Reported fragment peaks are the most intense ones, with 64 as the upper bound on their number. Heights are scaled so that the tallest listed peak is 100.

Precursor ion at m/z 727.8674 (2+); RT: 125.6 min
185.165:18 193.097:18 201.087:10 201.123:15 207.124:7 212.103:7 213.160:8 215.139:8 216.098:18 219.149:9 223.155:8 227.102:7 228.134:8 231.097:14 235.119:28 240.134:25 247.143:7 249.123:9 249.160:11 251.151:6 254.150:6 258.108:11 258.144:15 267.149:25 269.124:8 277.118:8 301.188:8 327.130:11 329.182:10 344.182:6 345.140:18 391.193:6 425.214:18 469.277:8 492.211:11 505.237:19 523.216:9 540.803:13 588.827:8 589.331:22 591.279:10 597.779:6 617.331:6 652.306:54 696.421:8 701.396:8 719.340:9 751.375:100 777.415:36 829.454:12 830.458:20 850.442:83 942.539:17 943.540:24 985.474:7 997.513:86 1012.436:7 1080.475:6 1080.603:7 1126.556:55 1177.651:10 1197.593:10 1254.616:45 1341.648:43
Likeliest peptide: ISGAEFVVFNTDR (confidence 99%)
Modifications: none; Formula: C65H99N17O21; Matched intensity: 58%; Bond coverage: 10 of 12; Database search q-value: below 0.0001; Species: Chlorobaculum tepidum; Precursor neutral mass: 1453.720 Da; Residues whose order the peaks leave open: T11-R13
Ion assignments:
y3 391.193
y4 505.237
y5 652.306
y6 751.375
y7 850.442
y8 997.513
y9 1126.556
y10 1197.593
y11 1254.616
y12 1341.648
b2 201.123
b3 258.144
b4 329.182
b3-18 240.134
a4 301.188
internal AE 201.087
internal NT 216.098
internal FV-28 219.149
internal FV 247.143
internal EF-28 249.123
internal GAE 258.108
internal EF 277.118
internal SGAE 345.140

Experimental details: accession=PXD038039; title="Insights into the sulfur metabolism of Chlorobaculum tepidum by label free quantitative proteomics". The sample is from Chlorobaculum tepidum TLS. Sample details: material: whole cell lysate; time: 20 hours post incubation. Protease: trypsin. Fragmentation: HCD.